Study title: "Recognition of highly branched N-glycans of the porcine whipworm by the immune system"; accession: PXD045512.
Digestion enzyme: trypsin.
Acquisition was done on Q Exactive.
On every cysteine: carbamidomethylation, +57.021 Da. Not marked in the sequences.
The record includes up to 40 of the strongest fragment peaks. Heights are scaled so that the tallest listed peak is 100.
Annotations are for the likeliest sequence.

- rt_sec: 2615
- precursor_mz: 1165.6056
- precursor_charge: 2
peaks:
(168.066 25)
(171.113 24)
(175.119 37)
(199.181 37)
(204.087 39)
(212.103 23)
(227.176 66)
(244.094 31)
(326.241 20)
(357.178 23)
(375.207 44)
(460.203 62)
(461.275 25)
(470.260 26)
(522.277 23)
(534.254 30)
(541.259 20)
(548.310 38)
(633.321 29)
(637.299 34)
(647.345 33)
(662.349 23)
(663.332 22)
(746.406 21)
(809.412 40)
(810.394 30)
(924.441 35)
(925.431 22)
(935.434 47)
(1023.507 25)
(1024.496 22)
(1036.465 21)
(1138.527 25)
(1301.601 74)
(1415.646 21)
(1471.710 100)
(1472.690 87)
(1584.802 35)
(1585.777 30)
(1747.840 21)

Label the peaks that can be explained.
int VA (171.113) | a2 (199.181) | b2 (227.176) | b3 (326.241) | int VADA (357.178) | y4 (461.275) | y5 (548.310) | y6 (662.349) | b7 (746.406) | y7 (809.412) | y8 (924.441) | y9 (1023.507) | y10 (1138.527) | y11 (1301.601) | y13 (1471.710) | y14 (1584.802) | y15 (1747.840)

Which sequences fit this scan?
ILVADAYLGIYDVDFNSNTVK
Estimated confidence: 99%
Alternatives: none

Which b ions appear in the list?
b2, b3 and b7.

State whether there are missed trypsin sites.
Missed cleavages: none.

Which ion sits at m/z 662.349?
The identity of the m/z 662.349 peak is y6: the last 6 residues (NSNTVK), charge 1+.

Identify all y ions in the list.
y4, y5, y6, y7, y8, y9, y10, y11, y13, y14 and y15.